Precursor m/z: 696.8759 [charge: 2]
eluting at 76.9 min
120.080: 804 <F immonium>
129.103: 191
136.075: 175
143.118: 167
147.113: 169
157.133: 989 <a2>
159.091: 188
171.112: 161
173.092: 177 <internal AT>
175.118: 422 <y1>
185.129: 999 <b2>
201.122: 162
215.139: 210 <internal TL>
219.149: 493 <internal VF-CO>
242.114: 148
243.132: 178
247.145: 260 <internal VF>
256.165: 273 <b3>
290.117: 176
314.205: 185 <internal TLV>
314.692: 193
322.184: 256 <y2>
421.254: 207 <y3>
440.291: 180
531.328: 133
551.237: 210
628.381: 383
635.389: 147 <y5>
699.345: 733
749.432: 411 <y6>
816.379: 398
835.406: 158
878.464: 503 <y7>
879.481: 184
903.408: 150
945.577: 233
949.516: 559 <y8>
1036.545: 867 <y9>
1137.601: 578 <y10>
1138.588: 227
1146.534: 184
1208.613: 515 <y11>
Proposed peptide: ALATSAENTLVFR
Confidence in the match: 99%
Mods: none; Elemental formula: C61H101N17O20; Share of listed intensity explained: 64%; Cleavages seen: 10 of 12; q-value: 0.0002; Measured neutral mass: 1391.737 Da

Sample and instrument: The material is from Rattus norvegicus. Sample conditions: material: neonatal cardiomyocyte and sympathetic neuron co-culture cells; treatment: co-culture with sympathetic stellate neurons. Enzymatic digestion was performed using trypsin. Recorded on Q Exactive.